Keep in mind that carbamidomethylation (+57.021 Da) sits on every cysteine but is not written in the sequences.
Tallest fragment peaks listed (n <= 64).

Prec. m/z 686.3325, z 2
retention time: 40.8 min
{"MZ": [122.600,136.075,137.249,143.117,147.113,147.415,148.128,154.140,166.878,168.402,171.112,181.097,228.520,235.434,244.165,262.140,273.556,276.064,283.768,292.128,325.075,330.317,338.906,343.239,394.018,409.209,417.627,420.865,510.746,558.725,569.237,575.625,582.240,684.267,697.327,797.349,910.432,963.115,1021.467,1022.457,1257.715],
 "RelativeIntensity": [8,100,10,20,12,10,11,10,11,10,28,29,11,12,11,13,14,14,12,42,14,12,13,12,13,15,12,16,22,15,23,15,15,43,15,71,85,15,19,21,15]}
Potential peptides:
#1 VAYQIIDCFDK (0.99)
Calculated monoisotopic mass: 1370.6540 Da | Bond coverage: 8 of 10 | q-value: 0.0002 | Species: Flavobacterium johnsoniae | Neutral mass: 1370.650 Da | Order not fixed by the main ion series: V1-A2, Y3-Q4
Peak annotations: 147.11 -> y_1, 262.14 -> y_2, 409.21 -> y_3, 569.24 -> y_4, 684.27 -> y_5, 797.35 -> y_6, 910.43 -> y_7, 171.11 -> b_2, 1021.47 -> y_8-NH3, 510.75 -> y_8-H2O(2+), 143.12 -> a_2, 276.06 -> DC internal, 292.13 -> YQ internal, 136.08 -> imm(Y)

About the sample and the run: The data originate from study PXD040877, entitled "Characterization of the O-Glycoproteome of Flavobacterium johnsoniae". The sample material stems from Flavobacterium johnsoniae UW101. Sample details: strain: UW101; extract: SDS-PAGE gel bands, trypsin digest. Protease for the digest: trypsin. These spectra were measured on Orbitrap Fusion Lumos.